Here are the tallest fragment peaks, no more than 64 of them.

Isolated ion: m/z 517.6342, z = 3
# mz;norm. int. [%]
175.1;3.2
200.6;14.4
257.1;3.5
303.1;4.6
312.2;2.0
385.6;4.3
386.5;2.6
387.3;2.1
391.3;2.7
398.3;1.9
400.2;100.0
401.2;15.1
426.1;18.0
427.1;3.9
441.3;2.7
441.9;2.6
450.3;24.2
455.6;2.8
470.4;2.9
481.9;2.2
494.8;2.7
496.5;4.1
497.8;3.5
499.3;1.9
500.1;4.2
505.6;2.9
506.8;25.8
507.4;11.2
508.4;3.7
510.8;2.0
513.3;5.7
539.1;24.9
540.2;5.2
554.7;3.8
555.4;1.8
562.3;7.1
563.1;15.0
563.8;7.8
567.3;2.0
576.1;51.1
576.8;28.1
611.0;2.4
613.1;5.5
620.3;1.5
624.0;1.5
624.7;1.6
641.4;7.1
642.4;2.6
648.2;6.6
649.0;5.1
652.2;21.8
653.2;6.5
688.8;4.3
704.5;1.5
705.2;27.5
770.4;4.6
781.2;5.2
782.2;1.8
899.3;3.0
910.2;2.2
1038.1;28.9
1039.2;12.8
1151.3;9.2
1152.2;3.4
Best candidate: AALGLLIEEQLPQR [almost certain]
Formula: C69H119N19O21
Calculated monoisotopic mass: 1549.8828 Da
Precursor mass error: -1.3 ppm
Intensity explained: 77%
Bond coverage: 11 of 13
Residues whose order the peaks leave open: G4-L5
Annotation: 175.1 = y1; 303.1 = y2; 400.2 = y3; 200.6 = y3²⁺; 513.3 = y4; 257.1 = y4²⁺; 770.4 = y6; 385.6 = y6²⁺; 899.3 = y7; 450.3 = y7²⁺; 506.8 = y8²⁺; 563.1 = y9²⁺; 648.2 = y11²⁺; 705.2 = y12²⁺; 426.1 = b5; 539.1 = b6; 652.2 = b7; 781.2 = b8; 391.3 = b8²⁺; 910.2 = b9; 455.6 = b9²⁺; 1038.1 = b10; 1151.3 = b11; 576.1 = b11²⁺; 688.8 = b13²⁺; 401.2 = y3 isotope; 427.1 = b5 isotope; 540.2 = b6 isotope; 653.2 = b7 isotope; 782.2 = b8 isotope; 1039.2 = b10 isotope; 1152.2 = b11 isotope

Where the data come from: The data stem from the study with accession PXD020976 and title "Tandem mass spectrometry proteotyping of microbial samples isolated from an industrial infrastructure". Cell pellets lysed in LDS buffer with bead-beating, short SDS-PAGE migration, in-gel trypsin digestion, nanoLC C18 gradient, LTQ-Orbitrap XL MS/MS. For digestion, trypsin was used. MS2 resolution: low (0.5 m/z tolerance).